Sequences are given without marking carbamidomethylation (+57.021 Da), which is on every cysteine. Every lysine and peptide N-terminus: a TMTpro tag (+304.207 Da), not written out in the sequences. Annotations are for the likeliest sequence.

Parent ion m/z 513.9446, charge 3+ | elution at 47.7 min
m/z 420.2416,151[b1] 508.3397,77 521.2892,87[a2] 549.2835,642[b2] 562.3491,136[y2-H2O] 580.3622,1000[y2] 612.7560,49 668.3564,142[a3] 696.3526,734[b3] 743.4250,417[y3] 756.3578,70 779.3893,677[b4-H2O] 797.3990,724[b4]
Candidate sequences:
- DEFTYEK (99%)
Molecular formula: C58[13C]14H108N10[15N]4O22
Monoisotopic mass: 1538.8114 Da
Share of listed intensity explained: 96%
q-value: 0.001
Protein match: E3 ubiquitin-protein ligase RNF13 (RNF13, O43567)
Protein positions: 160-166

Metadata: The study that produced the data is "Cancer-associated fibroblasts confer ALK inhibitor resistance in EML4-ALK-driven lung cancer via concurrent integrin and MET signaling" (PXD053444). The sample originates from Homo sapiens. Experimental condition: run type: fraction series; extract: whole proteome (no phospho-enrichment); tmt channels: vehicle (DMSO) or ALK inhibitor (AL1), monoculture or coculture with fibroblasts, 4 replicates each; fraction: 09. Digestion was done with trypsin. Instrument used: Q Exactive.